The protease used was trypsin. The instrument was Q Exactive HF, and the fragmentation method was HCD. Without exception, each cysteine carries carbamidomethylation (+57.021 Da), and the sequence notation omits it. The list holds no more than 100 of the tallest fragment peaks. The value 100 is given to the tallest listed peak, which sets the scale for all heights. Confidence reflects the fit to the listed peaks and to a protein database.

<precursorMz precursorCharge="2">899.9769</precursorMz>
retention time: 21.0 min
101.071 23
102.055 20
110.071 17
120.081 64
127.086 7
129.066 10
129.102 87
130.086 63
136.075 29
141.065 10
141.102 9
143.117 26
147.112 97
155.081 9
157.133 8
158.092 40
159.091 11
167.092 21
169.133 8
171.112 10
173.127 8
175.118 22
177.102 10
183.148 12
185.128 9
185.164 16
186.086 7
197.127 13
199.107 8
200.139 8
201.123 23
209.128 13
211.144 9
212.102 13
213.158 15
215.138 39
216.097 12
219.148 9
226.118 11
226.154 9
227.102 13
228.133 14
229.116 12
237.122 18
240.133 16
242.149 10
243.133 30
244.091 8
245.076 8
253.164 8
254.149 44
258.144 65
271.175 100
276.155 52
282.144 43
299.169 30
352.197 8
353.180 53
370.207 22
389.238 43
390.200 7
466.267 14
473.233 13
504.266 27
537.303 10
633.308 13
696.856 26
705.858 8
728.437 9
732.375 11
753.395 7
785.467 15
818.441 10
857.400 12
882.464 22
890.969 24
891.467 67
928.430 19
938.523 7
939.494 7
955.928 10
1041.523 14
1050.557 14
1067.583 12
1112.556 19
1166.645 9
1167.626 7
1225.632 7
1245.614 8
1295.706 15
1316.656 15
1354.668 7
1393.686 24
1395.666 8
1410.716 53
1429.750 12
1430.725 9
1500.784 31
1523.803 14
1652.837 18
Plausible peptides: unknown